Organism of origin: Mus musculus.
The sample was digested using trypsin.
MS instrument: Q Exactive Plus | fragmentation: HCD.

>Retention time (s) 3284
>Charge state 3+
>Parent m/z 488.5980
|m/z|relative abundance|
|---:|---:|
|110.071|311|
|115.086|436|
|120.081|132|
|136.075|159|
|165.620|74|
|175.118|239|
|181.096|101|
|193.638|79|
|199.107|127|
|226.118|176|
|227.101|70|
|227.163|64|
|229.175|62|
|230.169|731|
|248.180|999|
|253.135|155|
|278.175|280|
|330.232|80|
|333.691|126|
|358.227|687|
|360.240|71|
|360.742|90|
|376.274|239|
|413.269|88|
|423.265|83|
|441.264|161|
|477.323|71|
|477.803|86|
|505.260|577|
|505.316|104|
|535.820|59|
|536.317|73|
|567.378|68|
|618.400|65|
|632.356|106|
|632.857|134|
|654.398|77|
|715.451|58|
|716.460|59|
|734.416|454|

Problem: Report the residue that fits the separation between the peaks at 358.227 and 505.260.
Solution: The step is 147.033; methionine (M) with oxidation has residue mass 147.035 and matches it.

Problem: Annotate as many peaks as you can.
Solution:
120.081  imm(F)
175.118  y1
230.169  whole tag
330.232  a1
358.227  b1
441.264  b2-CH4SO
505.260  b2
536.317  y4
734.416  y6

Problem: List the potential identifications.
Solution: (tmt)-QM(ox)PQPTFTLR
Chance of being right: 0.99

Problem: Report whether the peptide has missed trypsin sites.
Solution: Missed cleavages: none.

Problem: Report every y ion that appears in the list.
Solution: y1, y4 and y6.

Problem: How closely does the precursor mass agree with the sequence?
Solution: Theory gives m/z 488.6008; the error is then -5.7 ppm.

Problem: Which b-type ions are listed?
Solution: b1 and b2.